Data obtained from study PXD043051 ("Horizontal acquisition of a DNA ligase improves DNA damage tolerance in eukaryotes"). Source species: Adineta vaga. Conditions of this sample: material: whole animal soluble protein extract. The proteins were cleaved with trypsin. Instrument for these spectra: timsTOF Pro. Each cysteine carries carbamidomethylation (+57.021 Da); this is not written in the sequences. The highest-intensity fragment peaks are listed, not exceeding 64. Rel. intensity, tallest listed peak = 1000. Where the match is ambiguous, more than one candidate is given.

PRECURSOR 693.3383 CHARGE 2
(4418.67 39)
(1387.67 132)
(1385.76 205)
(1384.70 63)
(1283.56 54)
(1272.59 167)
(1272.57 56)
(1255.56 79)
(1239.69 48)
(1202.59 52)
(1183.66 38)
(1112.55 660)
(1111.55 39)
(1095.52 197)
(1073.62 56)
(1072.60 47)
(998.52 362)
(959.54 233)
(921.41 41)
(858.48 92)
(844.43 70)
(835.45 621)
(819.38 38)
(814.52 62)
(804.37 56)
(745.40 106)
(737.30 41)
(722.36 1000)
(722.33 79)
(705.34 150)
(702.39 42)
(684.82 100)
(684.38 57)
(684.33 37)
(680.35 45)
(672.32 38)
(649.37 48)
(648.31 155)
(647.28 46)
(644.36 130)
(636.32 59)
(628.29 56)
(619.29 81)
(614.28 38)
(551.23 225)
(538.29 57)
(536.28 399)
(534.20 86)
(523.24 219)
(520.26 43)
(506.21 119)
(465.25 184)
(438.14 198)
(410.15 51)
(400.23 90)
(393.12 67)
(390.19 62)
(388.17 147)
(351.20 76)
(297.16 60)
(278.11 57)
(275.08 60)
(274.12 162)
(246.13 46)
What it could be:
1. LCNYLWANGFK (99%)
Chemical formula: C65H92N16O16S | Calculated mass: 1384.6598 Da | Precursor error: +1.6 ppm | Share of listed intensity explained: 64% | Bond coverage: 8 of 10 | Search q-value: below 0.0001 | Precursor neutral mass: 1384.662 Da | Order taken from the database: G9-K11
Fragment ions: 351.20 -> y3 +GFK, 465.25 -> y4 +N, 536.28 -> y5 +A, 722.36 -> y6 +W, 835.45 -> y7 +L, 998.52 -> y8 +Y, 1112.55 -> y9 +N, 1272.59 -> y10 +C, 274.12 -> b2 +LC, 388.17 -> b3 +N, 551.23 -> b4 +Y, 705.34 -> y6-NH3, 1095.52 -> y9-NH3, 1255.56 -> y10-NH3, 628.29 -> y10-NH3 2+, 534.20 -> b4-NH3, 647.28 -> b5-NH3, 246.13 -> a2, 523.24 -> a4, 684.33 -> precursor-H2O 2+, 684.82 -> precursor-NH3 2+, 275.08 -> internal CN, 438.14 -> internal CNY
Probable second peptide in the scan: SPQLTLTLMPQR [z=2] - 400.23 -> y3, 644.36 -> y5, 745.40 -> y6, 959.54 -> y8